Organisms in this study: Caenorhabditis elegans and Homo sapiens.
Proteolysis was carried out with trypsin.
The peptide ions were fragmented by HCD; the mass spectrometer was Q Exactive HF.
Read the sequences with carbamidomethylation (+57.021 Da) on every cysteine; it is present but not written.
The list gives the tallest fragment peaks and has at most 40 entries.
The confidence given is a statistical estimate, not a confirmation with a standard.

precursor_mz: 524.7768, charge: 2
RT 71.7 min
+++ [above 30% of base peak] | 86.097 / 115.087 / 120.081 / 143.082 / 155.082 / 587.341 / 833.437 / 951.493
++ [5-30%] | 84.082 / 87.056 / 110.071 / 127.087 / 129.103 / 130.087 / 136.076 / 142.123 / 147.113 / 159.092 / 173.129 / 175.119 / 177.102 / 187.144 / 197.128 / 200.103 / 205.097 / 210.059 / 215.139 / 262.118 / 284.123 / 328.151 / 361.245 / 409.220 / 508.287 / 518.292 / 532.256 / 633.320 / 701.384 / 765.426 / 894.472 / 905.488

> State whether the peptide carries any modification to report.
No, there is none to report.

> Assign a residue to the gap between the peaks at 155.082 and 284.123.
It works out to 129.041, which fits glutamate (E) (residue mass 129.043).

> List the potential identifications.
PGEGSLVFSR, firm

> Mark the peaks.
- y(1), 175.12
- y(3), 409.22
- y(4), 508.29
- y(7), 765.43
- y(8), 894.47
- y(9), 951.49
- b(2), 155.08
- b(3), 284.12
- a(2), 127.09
- imm L/I, 86.10
- imm F, 120.08

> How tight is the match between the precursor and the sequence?
The calculated m/z equals 524.7747; accordingly, the error equals +3.9 ppm.

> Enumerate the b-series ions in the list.
b2 and b3.

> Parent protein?
Neuroglian (sax-7, Q53U87, Caenorhabditis elegans), residues 99 to 108.

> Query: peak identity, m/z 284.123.
What appears at m/z 284.123 is b(3), namely the first 3 residues (PGE), charge 1+.